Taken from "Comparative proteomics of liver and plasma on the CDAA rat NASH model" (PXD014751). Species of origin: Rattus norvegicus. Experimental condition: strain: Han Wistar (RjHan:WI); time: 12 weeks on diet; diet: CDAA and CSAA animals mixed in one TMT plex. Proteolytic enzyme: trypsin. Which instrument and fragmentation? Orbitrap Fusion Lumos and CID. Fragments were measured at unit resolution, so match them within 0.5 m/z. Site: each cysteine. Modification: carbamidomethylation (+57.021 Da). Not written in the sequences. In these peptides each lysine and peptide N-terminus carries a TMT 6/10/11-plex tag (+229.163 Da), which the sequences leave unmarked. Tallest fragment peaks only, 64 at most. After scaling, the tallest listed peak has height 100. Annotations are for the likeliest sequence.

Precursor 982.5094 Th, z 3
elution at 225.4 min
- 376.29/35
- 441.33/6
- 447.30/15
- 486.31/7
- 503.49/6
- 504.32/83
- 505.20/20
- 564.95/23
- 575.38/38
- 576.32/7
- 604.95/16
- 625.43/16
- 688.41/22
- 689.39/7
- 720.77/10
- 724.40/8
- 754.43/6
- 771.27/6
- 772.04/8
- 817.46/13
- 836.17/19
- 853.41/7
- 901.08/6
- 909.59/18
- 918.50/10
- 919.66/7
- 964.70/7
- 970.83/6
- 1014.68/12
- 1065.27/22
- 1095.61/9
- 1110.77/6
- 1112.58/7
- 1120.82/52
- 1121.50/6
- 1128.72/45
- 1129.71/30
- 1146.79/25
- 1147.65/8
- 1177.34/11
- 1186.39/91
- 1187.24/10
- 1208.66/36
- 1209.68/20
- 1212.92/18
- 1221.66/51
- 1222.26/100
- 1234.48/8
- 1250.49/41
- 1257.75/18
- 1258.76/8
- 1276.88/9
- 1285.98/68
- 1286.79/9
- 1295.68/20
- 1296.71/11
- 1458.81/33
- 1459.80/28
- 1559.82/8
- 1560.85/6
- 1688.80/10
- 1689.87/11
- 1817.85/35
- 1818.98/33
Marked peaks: 376.29 -> y_1 +K, 447.30 -> y_2 +A, 504.32 -> y_3 +G, 575.38 -> y_4 +A, 688.41 -> y_5 +I, 817.46 -> y_6 +E, 918.50 -> y_7 +T, 1128.72 -> y_9 +PL, 564.95 -> y_9++, 1257.75 -> y_10 +E, 724.40 -> b_4, 853.41 -> b_5 +E, 1095.61 -> b_7 +QN, 1208.66 -> b_8 +L, 604.95 -> b_8++, 1295.68 -> b_9 +S, 1458.81 -> b_10 +Y, 1559.82 -> b_11 +T, 1688.80 -> b_12 +E, 1817.85 -> b_13 +E, 909.59 -> b_13++, 1014.68 -> b_15++ +PL, 1065.27 -> b_16++ +T, 1186.39 -> b_18++ +EI, 1221.66 -> b_19++ +A, 1250.49 -> b_20++ +G, 1285.98 -> b_21++ +A, 486.31 -> y_3-H2O, 1110.77 -> y_9-H2O, 771.27 -> b_11-H2O++, 836.17 -> b_12-H2O++, 1120.82 -> b_17-H2O++, 1177.34 -> b_18-H2O++, 1276.88 -> b_21-H2O++, 625.43 -> a_3, 505.20 -> y_3 13C, 576.32 -> y_4 13C, 689.39 -> y_5 13C, 919.66 -> y_7 13C, 1209.68 -> b_8 13C, 1258.76 -> y_10 13C, 1296.71 -> b_9 13C, 1459.80 -> b_10 13C, 1560.85 -> b_11 13C, 1689.87 -> b_12 13C, 1818.98 -> b_13 13C
Peptide: EFFAEQNLSYTEEPLTEIAGAK (almost certain)
Modifications: only the fixed ones | Monoisotopic mass: 2944.5112 Da | Precursor mass error: -1.6 ppm | Share of listed intensity explained: 80% | Cleavages seen: 16 of 21 | Precursor neutral mass: 2944.506 Da | Residues the ladder does not order: E1-A4, Q6-N7, P14-L15